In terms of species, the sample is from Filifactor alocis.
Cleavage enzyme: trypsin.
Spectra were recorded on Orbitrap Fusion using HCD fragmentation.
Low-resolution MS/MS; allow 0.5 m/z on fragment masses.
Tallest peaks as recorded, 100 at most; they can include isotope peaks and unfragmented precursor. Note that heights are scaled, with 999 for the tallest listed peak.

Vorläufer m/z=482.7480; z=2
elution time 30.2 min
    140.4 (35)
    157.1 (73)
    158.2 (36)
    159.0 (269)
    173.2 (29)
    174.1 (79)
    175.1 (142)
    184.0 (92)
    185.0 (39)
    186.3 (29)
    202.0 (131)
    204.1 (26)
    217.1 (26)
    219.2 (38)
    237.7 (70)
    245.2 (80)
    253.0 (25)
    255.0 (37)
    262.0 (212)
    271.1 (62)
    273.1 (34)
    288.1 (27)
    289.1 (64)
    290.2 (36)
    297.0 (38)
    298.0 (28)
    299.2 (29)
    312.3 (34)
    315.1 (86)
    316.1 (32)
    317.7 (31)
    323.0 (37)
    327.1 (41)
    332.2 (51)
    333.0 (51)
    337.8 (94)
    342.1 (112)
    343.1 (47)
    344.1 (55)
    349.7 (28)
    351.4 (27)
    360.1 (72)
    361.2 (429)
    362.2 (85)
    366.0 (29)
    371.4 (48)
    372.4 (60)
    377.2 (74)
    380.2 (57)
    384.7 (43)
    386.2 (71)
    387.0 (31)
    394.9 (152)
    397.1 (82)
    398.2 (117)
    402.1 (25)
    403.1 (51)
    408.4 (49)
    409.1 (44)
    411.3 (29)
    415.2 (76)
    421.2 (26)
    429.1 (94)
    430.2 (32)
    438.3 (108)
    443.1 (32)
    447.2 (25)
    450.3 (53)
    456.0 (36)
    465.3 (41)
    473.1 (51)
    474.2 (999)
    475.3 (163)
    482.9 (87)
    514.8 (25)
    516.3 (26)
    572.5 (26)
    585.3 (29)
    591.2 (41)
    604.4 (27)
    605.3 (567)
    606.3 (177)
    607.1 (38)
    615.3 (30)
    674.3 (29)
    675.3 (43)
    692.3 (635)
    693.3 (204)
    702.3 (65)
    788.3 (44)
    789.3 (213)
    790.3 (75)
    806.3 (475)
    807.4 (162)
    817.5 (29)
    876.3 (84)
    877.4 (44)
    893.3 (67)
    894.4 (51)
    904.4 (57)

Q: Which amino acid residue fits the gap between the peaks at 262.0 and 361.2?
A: The gap is 99.2, which matches valine (V), residue mass 99.1.

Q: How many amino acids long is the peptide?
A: Number of residues: 9.

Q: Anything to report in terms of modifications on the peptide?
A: None to report.

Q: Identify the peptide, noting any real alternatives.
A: ASNSMIVSR [firm]

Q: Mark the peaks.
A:
159.0,b(2)
175.1,y(1)
245.2,a(3) or y(2)-NH3
255.0,b(3)-H2O
262.0,y(2)
273.1,b(3)
337.8,y(6)-H2O++
342.1,b(4)-H2O
344.1,y(3)-NH3
360.1,b(4)
361.2,y(3)
362.2,y(3) 13C
438.3,y(8)-H2O++
473.1,b(5)-H2O
474.2,y(4)
475.3,y(4) 13C
605.3,y(5)
606.3,y(5) 13C
674.3,y(6)-H2O
692.3,y(6)
693.3,y(6) 13C
788.3,y(7)-H2O
789.3,y(7)-NH3
806.3,y(7)
807.4,y(7) 13C
876.3,y(8)-NH3
877.4,y(8)-NH3 13C
893.3,y(8)

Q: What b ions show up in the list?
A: b2, b3 and b4.

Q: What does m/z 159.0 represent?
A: m/z 159.0 is identified as b(2), representing the first 2 residues (AS), charge 1+.

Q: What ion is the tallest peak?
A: m/z 474.2 is y(4): the last 4 residues (IVSR), charge 1+.

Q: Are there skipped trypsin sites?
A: No site was missed.